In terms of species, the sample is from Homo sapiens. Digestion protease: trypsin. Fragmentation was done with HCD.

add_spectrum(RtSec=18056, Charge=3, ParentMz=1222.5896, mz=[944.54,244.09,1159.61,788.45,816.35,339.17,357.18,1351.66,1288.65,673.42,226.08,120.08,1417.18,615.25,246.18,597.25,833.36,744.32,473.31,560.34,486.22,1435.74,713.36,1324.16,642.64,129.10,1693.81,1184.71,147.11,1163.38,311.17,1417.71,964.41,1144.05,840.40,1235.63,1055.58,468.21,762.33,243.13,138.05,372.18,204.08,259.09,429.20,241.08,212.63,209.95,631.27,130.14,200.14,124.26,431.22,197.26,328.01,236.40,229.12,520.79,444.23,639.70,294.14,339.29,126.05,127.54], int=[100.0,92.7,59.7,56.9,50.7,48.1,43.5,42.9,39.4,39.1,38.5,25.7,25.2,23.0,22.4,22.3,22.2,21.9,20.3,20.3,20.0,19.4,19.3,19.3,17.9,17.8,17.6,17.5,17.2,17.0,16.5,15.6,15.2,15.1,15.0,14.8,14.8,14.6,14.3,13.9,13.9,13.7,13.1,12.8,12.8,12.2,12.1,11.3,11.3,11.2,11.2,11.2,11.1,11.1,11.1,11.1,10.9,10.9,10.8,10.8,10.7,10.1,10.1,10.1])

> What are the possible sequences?
ENIEEFAMGPEEAVKEAVEQFESQGVDLSNIVK [99%]

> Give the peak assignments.
120.08 is immonium F, 129.10 is y1-18, 147.11 is y1, 226.08 is b2-18, 229.12 is int(VE), 241.08 is int(EE-18), 243.13 is int(IE), 244.09 is b2, 246.18 is y2, 259.09 is int(EE), 339.17 is b3-18, 357.18 is b3, 372.18 is int(IEE), 429.20 is int(EEAV), 468.21 is b4-18, 473.31 is y4, 486.22 is b4, 560.34 is y5, 597.25 is b5-18, 615.25 is b5, 673.42 is y6, 744.32 is b6-18, 762.33 is b6, 788.45 is y7, 816.35 is b7-17, 833.36 is b7, 944.54 is y9, 964.41 is b8, 1055.58 is y10-17, 1159.61 is y11, 1288.65 is y12, 1351.66 is y25^2, 1417.18 is y26^2, 1417.71 is y13-18, 1435.74 is y13